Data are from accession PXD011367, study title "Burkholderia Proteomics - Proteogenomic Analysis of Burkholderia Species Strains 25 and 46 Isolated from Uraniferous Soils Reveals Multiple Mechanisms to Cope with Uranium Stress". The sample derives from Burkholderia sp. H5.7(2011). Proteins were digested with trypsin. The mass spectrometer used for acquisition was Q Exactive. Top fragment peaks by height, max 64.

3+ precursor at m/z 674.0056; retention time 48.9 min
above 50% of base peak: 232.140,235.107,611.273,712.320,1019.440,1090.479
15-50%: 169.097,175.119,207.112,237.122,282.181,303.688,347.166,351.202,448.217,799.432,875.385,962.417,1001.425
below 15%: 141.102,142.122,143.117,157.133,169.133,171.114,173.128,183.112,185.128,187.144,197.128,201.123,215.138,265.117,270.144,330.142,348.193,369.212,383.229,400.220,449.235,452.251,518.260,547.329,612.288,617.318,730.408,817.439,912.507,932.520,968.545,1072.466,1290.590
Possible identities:
#1 YALTPALSLAGSYTYTDGR - 99%
Chemical formula: C91H138N22O30
Calculated mass: 2018.9949 Da
Precursor error: +0.0 ppm
Share of listed intensity explained: 89%
Cleavages seen: 16 of 18
Fragment ions: [(175.119, "y1 +R"), (232.140, "y2 +G"), (347.166, "y3 +D"), (448.217, "y4 +T"), (611.273, "y5 +Y"), (712.320, "y6 +T"), (875.385, "y7 +Y"), (962.417, "y8 +S"), (1019.440, "y9 +G"), (1090.479, "y10 +A"), (1290.590, "y12 +SL"), (235.107, "b2 +YA"), (348.193, "b3 +L"), (449.235, "b4 +T"), (617.318, "b6 +PA"), (730.408, "b7 +L"), (817.439, "b8 +S"), (330.142, "y3-NH3"), (1001.425, "y9-H2O"), (1072.466, "y10-H2O"), (799.432, "b8-H2O"), (912.507, "b9-H2O"), (207.112, "a2"), (141.102, "internal PA-CO"), (157.133, "internal AL-CO"), (169.097, "internal PA"), (173.128, "internal LS-CO"), (183.112, "internal LS-H2O"), (185.128, "internal AL"), (187.144, "internal LT-CO"), (197.128, "internal LT-H2O"), (201.123, "internal LS"), (215.138, "internal LT"), (237.122, "internal YT-CO"), (265.117, "internal YT"), (270.144, "internal TPA"), (282.181, "internal PAL"), (369.212, "internal PALS"), (383.229, "internal ALTP")]